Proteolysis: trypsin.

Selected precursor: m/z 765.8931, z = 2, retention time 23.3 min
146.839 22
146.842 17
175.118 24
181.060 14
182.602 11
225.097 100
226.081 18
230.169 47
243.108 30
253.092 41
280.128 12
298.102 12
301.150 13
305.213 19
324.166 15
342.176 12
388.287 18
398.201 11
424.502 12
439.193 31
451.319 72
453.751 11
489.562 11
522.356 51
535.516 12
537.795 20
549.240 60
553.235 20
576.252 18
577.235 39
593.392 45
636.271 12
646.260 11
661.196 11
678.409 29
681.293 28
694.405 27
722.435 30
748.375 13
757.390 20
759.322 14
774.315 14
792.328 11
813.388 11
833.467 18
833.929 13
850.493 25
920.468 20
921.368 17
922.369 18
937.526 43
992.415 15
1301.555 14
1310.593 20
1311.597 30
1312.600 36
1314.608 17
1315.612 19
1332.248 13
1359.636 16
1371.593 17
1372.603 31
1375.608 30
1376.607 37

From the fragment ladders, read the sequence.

Precursor: m/z 765.8931; charge: 2+; neutral mass: 1529.772 Da.

y ladder (C-terminus first), start = water + proton (19.018):
y1 451.319: +432.301 = K(+304.21)
y2 522.356: +71.037 = A
y3 593.392: +71.036 = A
y4 722.435: +129.043 = E
y5 850.493: +128.058 = Q
y6 937.526: +87.033 = S
Step from the last y ion to MH+: 593.25 = residues left unassigned

b fragments, read from the N-terminus, starting with one proton (1.007):
b2 243.108: +242.101 = tentatively N + Q, order unknown
b3 342.176: +99.068 = V
b 681.293: +339.117 = residues left unassigned

Given the precursor mass, the b ion at 342.176 and the y ion at 937.526 break bonds that are 252.08 apart: tentatively D + H, order unknown

The steps fix (242.101 Da)V(252.08 Da)SQEAAK[TMTpro], where a mass stands for residues that they leave open.

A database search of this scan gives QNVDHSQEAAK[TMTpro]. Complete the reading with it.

The gap of 242.101 is QN, calculated 242.102.
The gap of 252.08 is DH, calculated 252.086.
Whole peptide: calculated 1529.776 Da, measured 1529.772.

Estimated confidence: confident, 99%
Matched peaks: b2-H2O at 225.097 | b2-NH3 at 226.081 | b2 at 243.108 | int(DH) at 253.092 | tag ion at 305.213 | b3-H2O at 324.166 | b3 at 342.176 | b4-H2O at 439.193 | y1 at 451.319 | y2 at 522.356 | y7^2 at 537.795 | b5-H2O at 576.252 | b5-NH3 at 577.235 | y3 at 593.392 | b6 at 681.293 | y4 at 722.435 | b7-NH3 at 792.328 | y5-NH3 at 833.467 | y5 at 850.493 | b8-NH3 at 921.368 | b8-NH3 M+1 at 922.369 | y6 at 937.526